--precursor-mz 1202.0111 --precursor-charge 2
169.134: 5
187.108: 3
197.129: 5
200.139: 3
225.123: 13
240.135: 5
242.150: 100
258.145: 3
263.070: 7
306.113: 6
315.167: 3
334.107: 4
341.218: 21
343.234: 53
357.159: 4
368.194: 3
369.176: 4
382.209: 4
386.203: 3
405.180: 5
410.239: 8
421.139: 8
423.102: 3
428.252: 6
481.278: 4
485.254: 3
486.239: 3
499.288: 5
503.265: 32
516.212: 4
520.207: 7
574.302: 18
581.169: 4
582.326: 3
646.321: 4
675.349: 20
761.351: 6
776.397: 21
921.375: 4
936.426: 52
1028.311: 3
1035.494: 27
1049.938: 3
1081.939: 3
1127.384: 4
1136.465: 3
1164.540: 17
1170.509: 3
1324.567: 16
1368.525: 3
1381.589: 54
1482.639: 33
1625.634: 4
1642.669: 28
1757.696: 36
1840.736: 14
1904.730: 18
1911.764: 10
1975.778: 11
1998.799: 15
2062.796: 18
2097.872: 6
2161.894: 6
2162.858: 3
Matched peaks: int(PV-CO) 169.134, int(VS) 187.108, int(PV) 197.129, b2-NH3 225.123, int(VSA-H2O) 240.135, b2 242.150, int(VSA) 258.145, int(M[Oxidation]D) 263.070, int(SAM[Oxidation]) 306.113, int(QVS) 315.167, int(AM[Oxidation]D) 334.107, b3 341.218, y3 343.234, int(C[Carbamidomethyl]PV) 357.159, int(QVSA) 386.203, int(VSAM[Oxidation]) 405.180, b4-H2O 410.239, int(SAM[Oxidation]D) 421.139, int(M[Oxidation]DC[Carbamidomethyl]) 423.102, b4 428.252, b5-H2O 481.278, y4-H2O 485.254, y4-NH3 486.239, b5 499.288, y4 503.265, y5 574.302, b6-CH4SO 582.326, b6 646.321, y6 675.349, b7 761.351, y7 776.397, b8 921.375, y8 936.426, y9 1035.494, y20-H2O++ 1136.465, y10 1164.540, y11 1324.567, b12 1368.525, y12 1381.589, y13 1482.639, y14-NH3 1625.634, y14 1642.669, y15 1757.696, y16-CH4SO 1840.736, y16 1904.730, y17-CH4SO 1911.764, y17 1975.778, y18-CH4SO 1998.799, y18 2062.796, y19-CH4SO 2097.872
Ranked matches:
* IQVSAM[Oxidation]DC[Carbamidomethyl]TGC[Carbamidomethyl]EVC[Carbamidomethyl]TTAC[Carbamidomethyl]PVK, probability 99%
Monoisotopic mass: 2402.0045 Da; Explained intensity: 93%; Bonds covered: 17 of 20; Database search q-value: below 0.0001; From protein: pyruvate dehydrogenase (NADP(+)) (EHI_051060, C4LTX6); Residues: 731-751; Neutral mass: 2402.008 Da; Residues the ladder does not order: I1-Q2, P19-K21

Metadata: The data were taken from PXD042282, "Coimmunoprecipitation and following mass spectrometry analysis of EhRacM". Sample: Entamoeba histolytica HM-1:IMSS. Sample details: strain: HM-1:IMSS; material: trophozoites; genotype: empty vector (pEhEx-HA mock); treatment: DSP crosslinking; medium: BIS medium; extract: anti-HA co-immunoprecipitation eluate. The proteins were cleaved with trypsin. Acquired on Orbitrap Fusion Lumos.